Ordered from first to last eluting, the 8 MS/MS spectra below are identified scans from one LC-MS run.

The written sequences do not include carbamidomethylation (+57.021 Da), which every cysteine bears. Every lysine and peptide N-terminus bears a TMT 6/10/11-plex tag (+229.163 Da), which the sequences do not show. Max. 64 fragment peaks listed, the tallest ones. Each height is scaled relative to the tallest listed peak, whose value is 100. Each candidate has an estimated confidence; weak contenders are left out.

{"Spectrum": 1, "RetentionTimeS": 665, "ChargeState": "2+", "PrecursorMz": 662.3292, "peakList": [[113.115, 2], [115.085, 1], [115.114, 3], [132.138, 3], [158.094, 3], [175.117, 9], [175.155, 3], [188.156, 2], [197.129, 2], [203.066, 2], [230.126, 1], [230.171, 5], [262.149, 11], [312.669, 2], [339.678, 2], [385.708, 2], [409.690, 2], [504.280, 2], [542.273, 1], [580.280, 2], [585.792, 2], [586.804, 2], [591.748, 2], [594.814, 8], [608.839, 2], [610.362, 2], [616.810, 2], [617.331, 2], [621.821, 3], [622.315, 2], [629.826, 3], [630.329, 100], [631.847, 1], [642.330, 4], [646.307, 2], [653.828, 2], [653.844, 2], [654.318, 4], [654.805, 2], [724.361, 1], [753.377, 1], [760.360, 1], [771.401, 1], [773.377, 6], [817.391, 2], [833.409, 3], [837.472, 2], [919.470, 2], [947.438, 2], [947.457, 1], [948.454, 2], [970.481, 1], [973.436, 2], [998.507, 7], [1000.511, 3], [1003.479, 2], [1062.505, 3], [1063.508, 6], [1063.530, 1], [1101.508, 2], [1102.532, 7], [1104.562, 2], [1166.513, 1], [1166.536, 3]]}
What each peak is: 175.117 y1 +R | 262.149 y2 +S | 833.409 y7 | 947.457 y8 +N | 1062.505 b7 | 158.094 y1-NH3 | 998.507 b7-CH4SO | 630.329 precursor-CH4SO(2+) | 653.828 precursor-NH3(2+) | 230.171 whole tag
Top hit: M(ox)NNTQIDSR
Match probability: 0.90
Theoretical neutral mass: 1322.6452 Da | Precursor mass error: -1.0 ppm | Cleavages seen: 4 of 8 | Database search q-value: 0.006

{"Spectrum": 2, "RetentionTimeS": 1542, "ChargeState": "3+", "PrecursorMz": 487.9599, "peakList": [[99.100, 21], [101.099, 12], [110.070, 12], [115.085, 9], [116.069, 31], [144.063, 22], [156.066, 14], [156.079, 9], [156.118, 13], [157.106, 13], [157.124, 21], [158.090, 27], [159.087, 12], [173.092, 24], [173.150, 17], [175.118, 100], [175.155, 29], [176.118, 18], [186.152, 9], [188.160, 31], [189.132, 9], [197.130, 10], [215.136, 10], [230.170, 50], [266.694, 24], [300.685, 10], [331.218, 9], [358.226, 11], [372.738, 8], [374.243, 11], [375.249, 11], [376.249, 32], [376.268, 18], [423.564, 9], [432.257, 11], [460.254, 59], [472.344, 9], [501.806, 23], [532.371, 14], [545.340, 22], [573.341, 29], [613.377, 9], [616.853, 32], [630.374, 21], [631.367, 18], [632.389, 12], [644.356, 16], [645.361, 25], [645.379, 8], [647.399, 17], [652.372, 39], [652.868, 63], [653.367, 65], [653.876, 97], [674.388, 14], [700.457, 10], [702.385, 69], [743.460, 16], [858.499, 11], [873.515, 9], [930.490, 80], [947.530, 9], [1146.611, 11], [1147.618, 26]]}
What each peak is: 175.118 y1 +R | 532.371 y2 +K | 266.694 y2(2+) | 647.399 y3 +D | 501.806 y6(2+) +IEL | 331.218 b1 +T | 460.254 b2 +E | 573.341 b3 +I | 702.385 b4 +E | 930.490 b6 +LD | 157.106 y1-H2O | 158.090 y1-NH3 | 630.374 y3-NH3 | 743.460 y4-NH3 | 432.257 a2 | 545.340 a3 | 674.388 a4 | 230.170 whole tag
Top hit: TEIELDKR
Match probability: 0.99
Theoretical neutral mass: 1460.8604 Da | Precursor mass error: -1.8 ppm | Cleavages seen: 7 of 7 | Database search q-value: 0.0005

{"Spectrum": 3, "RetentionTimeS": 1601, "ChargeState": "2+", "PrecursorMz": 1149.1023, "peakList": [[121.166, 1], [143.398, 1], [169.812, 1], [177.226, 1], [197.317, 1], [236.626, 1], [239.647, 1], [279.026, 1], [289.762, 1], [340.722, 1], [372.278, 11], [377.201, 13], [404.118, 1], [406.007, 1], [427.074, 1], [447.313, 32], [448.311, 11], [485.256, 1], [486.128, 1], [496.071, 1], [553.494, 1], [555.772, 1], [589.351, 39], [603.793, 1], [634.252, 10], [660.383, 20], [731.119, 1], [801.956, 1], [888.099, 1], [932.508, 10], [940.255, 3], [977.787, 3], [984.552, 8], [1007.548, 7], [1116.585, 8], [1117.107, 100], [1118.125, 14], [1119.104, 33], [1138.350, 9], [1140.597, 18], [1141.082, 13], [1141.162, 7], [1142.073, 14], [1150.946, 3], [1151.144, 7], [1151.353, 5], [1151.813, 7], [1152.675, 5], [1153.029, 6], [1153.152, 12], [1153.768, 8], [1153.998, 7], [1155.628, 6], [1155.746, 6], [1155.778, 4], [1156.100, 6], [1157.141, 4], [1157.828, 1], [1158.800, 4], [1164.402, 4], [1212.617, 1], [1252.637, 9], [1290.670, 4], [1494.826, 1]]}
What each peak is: 447.313 y2 +AK | 1007.548 y8 | 1252.637 y11 +GTS | 377.201 b1 +M(ox) | 589.351 b3 +LV | 660.383 b4 +A | 1290.670 b11 | 932.508 y7-H2O | 1140.597 precursor-NH3(2+)
Top hit: M(ox)LVAGQEAGTSGSVTTDAK
Match probability: 0.90
Theoretical neutral mass: 2296.1986 Da | Precursor mass error: -3.7 ppm | Cleavages seen: 6 of 18 | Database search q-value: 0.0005

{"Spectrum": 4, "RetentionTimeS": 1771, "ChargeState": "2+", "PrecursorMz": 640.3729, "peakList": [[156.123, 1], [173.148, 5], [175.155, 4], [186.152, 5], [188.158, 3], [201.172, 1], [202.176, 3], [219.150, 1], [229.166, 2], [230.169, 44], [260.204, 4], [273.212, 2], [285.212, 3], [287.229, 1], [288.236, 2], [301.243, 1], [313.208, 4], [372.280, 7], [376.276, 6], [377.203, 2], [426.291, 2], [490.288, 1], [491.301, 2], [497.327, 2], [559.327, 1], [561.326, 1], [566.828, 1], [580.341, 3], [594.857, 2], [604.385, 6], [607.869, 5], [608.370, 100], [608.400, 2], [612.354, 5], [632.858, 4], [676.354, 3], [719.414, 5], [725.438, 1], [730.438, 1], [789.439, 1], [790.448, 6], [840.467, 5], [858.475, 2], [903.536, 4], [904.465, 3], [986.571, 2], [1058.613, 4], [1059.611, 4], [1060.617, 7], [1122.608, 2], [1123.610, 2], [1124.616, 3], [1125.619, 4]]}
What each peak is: 376.276 y1 +K | 491.301 y2 +D | 604.385 y3 +I | 719.414 y4 +D | 790.448 y5 +A | 903.536 y6 +I | 377.203 b1 +M(ox) | 490.288 b2 +I | 561.326 b3 +A | 676.354 b4 +D | 789.439 b5 +I | 904.465 b6 +D | 426.291 b2-CH4SO | 497.327 b3-CH4SO | 612.354 b4-CH4SO | 725.438 b5-CH4SO | 840.467 b6-CH4SO | 608.370 precursor-CH4SO(2+) | 230.169 whole tag
Top hit: M(ox)IADIDK
Match probability: 0.90
Theoretical neutral mass: 1278.7259 Da | Precursor mass error: +4.2 ppm | Cleavages seen: 6 of 6 | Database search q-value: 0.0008

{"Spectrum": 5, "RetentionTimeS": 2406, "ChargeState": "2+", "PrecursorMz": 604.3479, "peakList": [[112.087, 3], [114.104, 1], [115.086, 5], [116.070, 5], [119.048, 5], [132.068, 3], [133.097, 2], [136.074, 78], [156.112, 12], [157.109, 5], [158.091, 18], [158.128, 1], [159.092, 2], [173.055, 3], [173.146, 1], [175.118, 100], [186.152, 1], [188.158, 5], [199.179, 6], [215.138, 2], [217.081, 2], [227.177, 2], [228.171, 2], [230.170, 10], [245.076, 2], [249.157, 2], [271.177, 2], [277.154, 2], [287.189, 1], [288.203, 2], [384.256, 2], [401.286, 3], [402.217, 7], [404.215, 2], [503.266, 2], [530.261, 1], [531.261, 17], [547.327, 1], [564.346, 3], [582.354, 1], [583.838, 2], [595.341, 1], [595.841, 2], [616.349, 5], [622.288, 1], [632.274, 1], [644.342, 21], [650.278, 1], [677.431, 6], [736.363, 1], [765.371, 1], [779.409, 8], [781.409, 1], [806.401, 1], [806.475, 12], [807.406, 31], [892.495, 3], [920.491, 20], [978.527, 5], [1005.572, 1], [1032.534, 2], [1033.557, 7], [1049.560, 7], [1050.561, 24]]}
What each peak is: 175.118 y1 +R | 288.203 y2 +I | 401.286 y3 +L | 564.346 y4 +Y | 677.431 y5 +L | 806.475 y6 +E | 287.189 b1 +G | 402.217 b2 +D | 531.261 b3 +E | 644.342 b4 +L | 807.406 b5 +Y | 920.491 b6 +L | 157.109 y1-H2O | 158.091 y1-NH3 | 271.177 y2-NH3 | 384.256 y3-NH3 | 547.327 y4-NH3 | 503.266 a3 | 616.349 a4 | 779.409 a5 | 892.495 a6 | 595.341 precursor-H2O(2+) | 217.081 internal DE-CO | 245.076 internal DE | 249.157 internal LY-CO | 277.154 internal LY | 112.087 imm R-NH3 | 136.074 imm Y | 230.170 whole tag | 595.841 precursor-H2O(2+) iso1
Top hit: GDELYLIR
Match probability: 0.99
Theoretical neutral mass: 1206.6811 Da | Precursor mass error: +0.1 ppm | Cleavages seen: 7 of 7 | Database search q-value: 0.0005

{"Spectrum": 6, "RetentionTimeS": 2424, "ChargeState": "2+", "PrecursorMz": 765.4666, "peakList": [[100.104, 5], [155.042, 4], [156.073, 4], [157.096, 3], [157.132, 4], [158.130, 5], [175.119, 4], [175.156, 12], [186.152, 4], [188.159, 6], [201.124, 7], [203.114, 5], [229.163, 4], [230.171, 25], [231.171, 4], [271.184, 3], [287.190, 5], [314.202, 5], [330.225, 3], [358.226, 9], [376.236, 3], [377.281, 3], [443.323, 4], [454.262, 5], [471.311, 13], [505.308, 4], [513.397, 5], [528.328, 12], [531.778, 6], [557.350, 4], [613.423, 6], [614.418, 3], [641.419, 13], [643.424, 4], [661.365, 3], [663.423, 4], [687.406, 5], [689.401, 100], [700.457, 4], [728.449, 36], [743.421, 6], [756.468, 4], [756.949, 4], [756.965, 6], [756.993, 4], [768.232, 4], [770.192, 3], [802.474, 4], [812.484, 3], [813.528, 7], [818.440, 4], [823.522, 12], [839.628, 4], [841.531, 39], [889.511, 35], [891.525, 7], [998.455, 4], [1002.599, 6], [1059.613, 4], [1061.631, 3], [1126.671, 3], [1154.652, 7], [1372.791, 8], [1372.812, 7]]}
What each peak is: 505.308 y2 +EK | 689.401 y4 +PS | 802.474 y5 +I | 889.511 y6 +S | 1002.599 y7 +L | 1059.613 y8 +G | 287.190 b1 +G | 358.226 b2 +A | 471.311 b3 +L | 528.328 b4 +G | 641.419 b5 +L | 728.449 b6 +S | 841.531 b7 +I | 1154.652 b10 +PSE | 823.522 b7-H2O | 330.225 a2 | 443.323 a3 | 613.423 a5 | 756.468 precursor-H2O(2+) | 756.949 precursor-NH3(2+) | 230.171 whole tag | 756.965 precursor-H2O(2+) iso1
Top hit: GALGLSIPSEK
Match probability: 0.99
Theoretical neutral mass: 1528.9230 Da | Precursor mass error: -2.9 ppm | Cleavages seen: 9 of 10 | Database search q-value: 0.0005

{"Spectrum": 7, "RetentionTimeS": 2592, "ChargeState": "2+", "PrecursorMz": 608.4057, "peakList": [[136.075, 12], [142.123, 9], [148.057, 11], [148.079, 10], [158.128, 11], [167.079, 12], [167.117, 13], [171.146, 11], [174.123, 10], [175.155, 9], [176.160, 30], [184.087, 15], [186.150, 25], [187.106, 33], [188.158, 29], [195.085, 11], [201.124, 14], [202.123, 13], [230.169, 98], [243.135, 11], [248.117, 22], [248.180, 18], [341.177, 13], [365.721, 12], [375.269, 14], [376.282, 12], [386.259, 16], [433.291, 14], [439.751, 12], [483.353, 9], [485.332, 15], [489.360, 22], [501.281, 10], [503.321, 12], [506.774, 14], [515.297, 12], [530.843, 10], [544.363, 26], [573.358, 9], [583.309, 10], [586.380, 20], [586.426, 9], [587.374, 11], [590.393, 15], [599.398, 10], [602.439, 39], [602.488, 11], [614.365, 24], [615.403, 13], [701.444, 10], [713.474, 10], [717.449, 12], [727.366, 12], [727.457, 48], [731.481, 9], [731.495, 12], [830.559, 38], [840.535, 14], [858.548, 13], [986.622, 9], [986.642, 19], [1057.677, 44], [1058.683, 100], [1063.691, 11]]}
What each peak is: 376.282 y1 +K | 489.360 y2 +L | 602.439 y3 +L | 731.481 y4 +E | 830.559 y5 +V | 386.259 b2 +GV | 485.332 b3 +V | 614.365 b4 +E | 727.457 b5 +L | 840.535 b6 +L | 713.474 y4-H2O | 586.380 a4 | 599.398 precursor-H2O(2+) | 230.169 whole tag
Top hit: GVVELLK
Match probability: 0.90
Theoretical neutral mass: 1214.8004 Da | Precursor mass error: -2.9 ppm | Cleavages seen: 5 of 6 | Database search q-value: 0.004

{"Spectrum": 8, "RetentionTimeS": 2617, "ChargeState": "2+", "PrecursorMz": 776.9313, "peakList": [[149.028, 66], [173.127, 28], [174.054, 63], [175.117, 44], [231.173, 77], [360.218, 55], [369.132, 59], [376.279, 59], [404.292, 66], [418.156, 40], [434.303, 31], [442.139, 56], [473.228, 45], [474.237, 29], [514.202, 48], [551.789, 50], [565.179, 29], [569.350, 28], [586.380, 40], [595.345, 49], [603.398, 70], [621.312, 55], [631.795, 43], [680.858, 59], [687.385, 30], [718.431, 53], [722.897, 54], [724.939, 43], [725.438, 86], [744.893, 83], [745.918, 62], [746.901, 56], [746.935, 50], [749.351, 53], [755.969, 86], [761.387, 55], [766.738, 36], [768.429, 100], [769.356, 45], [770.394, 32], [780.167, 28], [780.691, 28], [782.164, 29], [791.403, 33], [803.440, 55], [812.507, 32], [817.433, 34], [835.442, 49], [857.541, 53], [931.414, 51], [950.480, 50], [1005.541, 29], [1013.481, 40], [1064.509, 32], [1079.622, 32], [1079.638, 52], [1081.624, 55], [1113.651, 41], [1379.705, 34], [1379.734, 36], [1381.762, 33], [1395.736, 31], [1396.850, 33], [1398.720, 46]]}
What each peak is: 376.279 y1 +K | 603.398 y3 +NL | 718.431 y4 +D | 1079.622 y7 +FTL | 474.237 b2 +ED | 621.312 b3 +F | 835.442 b5 +TL | 950.480 b6 +D | 1064.509 b7 +N | 586.380 y3-NH3 | 817.433 b5-H2O | 768.429 precursor-NH3(2+)
Top hit: EDFTLDNLK
Match probability: 0.98
Theoretical neutral mass: 1551.8550 Da | Precursor mass error: -4.5 ppm | Cleavages seen: 6 of 8 | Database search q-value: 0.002

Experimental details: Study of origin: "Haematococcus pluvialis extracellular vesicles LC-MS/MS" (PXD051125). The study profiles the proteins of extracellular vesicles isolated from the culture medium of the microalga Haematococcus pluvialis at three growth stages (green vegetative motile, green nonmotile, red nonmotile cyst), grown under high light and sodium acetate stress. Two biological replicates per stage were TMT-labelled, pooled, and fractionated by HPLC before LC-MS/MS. Sample details: organism: Haematococcus pluvialis; material: extracellular vesicles from culture medium; treatment: high light (350 µmol/m2/s) and sodium acetate (45 mM) stress; extract: exosome protein extraction kit, tryptic peptides; method: TMT labelling, HPLC fractionation, LC-MS/MS. Cleaved with trypsin.